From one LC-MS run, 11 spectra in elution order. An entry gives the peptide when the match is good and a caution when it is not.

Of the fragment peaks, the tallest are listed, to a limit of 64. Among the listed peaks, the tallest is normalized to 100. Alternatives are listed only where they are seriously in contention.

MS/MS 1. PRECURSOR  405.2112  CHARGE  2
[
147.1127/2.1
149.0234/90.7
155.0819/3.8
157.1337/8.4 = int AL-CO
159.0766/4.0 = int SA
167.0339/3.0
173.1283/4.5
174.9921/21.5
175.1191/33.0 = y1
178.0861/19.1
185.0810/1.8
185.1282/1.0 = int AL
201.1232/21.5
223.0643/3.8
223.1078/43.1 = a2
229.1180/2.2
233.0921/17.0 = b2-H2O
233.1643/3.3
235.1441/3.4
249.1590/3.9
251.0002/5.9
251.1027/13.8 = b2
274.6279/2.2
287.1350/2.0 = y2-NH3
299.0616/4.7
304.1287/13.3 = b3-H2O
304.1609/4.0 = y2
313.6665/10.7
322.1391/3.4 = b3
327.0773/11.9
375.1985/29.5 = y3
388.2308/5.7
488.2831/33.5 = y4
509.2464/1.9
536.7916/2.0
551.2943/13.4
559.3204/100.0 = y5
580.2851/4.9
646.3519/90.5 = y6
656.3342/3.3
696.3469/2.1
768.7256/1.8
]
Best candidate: YSALAER, 0.98
Calculated monoisotopic mass: 808.4079 Da

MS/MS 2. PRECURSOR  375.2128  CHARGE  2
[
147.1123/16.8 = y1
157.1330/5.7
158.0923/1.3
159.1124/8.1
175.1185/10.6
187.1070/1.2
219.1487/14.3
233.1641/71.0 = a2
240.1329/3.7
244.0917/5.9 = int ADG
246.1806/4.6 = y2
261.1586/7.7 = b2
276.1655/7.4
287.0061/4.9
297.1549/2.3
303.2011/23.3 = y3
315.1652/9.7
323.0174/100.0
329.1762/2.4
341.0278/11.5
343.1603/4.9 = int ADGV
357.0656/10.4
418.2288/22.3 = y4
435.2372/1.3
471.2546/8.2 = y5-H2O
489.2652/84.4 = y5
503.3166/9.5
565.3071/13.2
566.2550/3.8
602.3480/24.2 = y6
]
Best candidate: FLADGVK, 0.98
Calculated monoisotopic mass: 748.4119 Da

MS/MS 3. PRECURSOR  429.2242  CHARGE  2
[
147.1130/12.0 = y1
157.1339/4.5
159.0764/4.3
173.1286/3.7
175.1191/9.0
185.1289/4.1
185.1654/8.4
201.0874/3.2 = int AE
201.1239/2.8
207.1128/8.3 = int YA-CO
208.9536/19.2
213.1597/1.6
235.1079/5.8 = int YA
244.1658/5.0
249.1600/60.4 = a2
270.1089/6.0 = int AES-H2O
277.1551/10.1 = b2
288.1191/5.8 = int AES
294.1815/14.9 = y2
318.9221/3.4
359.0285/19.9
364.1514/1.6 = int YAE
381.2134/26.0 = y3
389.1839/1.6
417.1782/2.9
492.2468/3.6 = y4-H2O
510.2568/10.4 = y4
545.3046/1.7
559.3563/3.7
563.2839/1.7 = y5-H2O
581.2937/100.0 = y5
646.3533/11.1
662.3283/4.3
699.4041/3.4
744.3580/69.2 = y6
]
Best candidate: IYAESFK, 0.95
Calculated monoisotopic mass: 856.4331 Da

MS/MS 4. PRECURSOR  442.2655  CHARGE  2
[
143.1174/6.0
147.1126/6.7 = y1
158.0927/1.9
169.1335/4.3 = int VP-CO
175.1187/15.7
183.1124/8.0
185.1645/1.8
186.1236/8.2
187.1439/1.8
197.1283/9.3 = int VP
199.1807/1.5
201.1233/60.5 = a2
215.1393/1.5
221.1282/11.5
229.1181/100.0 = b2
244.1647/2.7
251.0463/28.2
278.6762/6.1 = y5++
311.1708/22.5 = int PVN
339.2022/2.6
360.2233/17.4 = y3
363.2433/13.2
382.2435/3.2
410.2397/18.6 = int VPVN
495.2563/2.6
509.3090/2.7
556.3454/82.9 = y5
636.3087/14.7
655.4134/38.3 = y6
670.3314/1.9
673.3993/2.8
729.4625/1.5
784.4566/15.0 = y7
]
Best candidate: VEVPVNVK, 0.85
Calculated monoisotopic mass: 882.5175 Da

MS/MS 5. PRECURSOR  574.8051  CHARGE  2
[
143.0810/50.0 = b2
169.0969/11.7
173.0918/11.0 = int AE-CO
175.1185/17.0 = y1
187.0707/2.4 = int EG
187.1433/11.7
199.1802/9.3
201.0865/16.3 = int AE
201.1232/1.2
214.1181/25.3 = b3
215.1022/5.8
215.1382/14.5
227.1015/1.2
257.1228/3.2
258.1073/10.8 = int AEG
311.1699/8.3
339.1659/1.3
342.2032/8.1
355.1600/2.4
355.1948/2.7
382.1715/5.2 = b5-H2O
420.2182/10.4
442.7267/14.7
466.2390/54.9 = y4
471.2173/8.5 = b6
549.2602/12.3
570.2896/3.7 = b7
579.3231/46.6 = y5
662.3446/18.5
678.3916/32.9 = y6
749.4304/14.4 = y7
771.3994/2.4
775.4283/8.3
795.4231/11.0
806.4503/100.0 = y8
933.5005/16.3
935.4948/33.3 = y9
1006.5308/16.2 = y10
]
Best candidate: AAAEGAVLGAYR, 0.99
Calculated monoisotopic mass: 1147.5986 Da

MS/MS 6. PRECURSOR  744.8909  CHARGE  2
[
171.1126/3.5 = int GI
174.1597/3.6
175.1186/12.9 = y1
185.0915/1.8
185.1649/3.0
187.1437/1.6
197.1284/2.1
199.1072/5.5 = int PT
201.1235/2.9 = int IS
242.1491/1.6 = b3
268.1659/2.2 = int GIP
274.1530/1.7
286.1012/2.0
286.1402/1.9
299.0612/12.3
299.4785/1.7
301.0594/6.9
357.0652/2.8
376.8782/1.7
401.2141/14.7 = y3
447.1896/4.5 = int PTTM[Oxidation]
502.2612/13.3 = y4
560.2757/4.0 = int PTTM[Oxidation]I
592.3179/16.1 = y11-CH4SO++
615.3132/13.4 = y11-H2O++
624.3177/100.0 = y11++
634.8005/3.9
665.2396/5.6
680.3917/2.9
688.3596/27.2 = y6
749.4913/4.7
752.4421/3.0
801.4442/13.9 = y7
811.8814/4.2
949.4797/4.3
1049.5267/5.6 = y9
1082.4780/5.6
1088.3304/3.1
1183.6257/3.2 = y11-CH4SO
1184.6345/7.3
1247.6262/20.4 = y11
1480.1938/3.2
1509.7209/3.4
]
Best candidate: AGIPTTM[Oxidation]ISVTPER, 0.99
Calculated monoisotopic mass: 1487.7654 Da

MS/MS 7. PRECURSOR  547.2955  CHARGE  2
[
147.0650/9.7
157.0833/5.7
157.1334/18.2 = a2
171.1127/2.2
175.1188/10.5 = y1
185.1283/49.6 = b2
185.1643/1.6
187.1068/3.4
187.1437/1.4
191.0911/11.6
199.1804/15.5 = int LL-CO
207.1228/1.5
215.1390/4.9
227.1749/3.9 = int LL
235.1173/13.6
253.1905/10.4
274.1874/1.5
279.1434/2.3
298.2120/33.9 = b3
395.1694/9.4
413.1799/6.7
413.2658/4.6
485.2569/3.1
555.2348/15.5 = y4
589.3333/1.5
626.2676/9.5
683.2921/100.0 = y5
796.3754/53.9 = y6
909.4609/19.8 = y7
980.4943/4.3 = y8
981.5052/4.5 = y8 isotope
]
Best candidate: LALLQC[Carbamidomethyl]YGR, 0.95
Calculated monoisotopic mass: 1092.5750 Da

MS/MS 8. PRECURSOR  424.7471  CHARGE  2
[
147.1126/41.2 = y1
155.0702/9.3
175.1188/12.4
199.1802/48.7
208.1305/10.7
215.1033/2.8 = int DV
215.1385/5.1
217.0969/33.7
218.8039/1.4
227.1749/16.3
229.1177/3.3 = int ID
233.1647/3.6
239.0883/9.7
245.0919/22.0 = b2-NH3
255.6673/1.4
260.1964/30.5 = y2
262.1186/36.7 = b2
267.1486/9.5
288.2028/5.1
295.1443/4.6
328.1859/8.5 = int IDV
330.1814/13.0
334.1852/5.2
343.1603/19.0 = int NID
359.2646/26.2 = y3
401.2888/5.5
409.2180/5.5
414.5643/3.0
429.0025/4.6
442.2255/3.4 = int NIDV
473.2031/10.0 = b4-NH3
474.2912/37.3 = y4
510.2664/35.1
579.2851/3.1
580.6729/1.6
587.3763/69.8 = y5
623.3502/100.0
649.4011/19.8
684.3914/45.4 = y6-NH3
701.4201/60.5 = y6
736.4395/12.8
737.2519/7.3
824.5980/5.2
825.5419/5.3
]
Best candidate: FNIDVLK, 0.99
Calculated monoisotopic mass: 847.4804 Da

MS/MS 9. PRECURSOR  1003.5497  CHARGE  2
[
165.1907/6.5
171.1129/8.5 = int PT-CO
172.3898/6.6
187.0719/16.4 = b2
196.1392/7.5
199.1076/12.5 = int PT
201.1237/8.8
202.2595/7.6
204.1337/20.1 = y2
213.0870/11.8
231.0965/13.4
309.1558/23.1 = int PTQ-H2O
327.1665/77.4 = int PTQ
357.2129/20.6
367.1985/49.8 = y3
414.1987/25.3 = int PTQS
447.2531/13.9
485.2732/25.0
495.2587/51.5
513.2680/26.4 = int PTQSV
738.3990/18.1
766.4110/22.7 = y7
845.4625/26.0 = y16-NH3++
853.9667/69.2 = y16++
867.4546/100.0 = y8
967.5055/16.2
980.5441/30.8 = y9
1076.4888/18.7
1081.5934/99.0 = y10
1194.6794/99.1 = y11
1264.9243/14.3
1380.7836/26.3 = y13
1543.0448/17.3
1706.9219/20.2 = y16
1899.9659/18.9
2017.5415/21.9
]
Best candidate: DAIPTQSVLTITSNVVYGK, 0.90
Calculated monoisotopic mass: 2005.0732 Da

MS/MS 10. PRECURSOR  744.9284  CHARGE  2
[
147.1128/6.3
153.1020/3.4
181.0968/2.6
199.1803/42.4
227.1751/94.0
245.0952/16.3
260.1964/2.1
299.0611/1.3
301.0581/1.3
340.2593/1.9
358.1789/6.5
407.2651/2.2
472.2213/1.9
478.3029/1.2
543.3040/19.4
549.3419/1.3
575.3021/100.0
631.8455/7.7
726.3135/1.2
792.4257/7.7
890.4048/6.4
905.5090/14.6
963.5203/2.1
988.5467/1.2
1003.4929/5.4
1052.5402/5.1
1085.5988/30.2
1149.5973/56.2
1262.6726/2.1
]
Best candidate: no peptide assigned

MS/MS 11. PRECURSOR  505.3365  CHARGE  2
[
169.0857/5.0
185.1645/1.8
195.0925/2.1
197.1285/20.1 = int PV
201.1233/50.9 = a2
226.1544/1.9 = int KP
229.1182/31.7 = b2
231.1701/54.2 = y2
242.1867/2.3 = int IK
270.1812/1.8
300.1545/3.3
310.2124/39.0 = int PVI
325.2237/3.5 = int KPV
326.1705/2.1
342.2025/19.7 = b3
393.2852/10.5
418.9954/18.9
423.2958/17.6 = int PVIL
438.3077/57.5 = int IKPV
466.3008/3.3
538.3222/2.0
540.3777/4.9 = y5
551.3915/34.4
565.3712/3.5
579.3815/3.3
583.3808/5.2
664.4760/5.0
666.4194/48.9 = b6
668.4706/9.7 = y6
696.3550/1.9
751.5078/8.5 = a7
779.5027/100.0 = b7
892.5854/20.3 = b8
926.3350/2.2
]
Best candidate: DLIKPVILV, 0.99
Calculated monoisotopic mass: 1008.6583 Da

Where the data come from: Paleoproteomic study of ancient dental calculus from 40 individuals at archaeological sites across the interior Tibetan Plateau, spanning the late Neolithic to the Imperial period, to trace the onset of dairy consumption. Individuals were grouped by whether they came from arable or non-arable (high-altitude steppe) regions. Extraction blanks and ancient sheep bone positive controls were processed with each of five extraction batches. Recorded for this sample: extract: SP3 protein extraction, tryptic peptides. Cleavage enzyme: trypsin. Analysis was carried out on Q Exactive.